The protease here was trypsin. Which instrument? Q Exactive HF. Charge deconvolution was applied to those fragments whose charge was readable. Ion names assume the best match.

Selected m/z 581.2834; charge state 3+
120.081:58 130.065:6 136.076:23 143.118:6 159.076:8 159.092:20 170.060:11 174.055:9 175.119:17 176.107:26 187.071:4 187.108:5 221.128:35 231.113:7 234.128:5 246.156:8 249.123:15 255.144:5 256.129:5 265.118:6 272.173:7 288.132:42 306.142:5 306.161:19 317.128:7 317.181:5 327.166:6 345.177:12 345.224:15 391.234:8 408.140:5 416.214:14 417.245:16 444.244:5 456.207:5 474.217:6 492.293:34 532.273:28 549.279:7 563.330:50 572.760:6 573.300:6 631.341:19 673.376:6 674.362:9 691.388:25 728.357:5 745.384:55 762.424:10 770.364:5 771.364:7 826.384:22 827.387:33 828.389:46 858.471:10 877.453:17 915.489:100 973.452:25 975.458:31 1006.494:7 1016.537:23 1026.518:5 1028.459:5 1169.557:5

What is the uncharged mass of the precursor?
From (m/z − 1.00728) × 3 we get 1740.828 Da.

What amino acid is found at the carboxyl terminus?
That is arginine (R).

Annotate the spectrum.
[(175.119, "y1"), (246.156, "y2"), (345.224, "y3"), (492.293, "y4"), (563.330, "y5"), (691.388, "y6"), (762.424, "y7"), (877.453, "y8"), (1006.494, "y9"), (1169.557, "y10"), (187.108, "b2"), (345.177, "b4"), (444.244, "b5"), (674.362, "y6-NH3"), (256.129, "b3-H2O"), (327.166, "b4-H2O"), (317.181, "a4"), (408.140, "YED internal"), (120.081, "immonium F"), (136.076, "immonium Y")]

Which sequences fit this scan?
VSSAVEYEDAQAFVAR
How sure: firm
Other possibilities: none

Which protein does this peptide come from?
Uncharacterized protein (NCAV_1102, A0A2K5ARP8), residues 182 to 197.

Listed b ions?
b2, b4 and b5.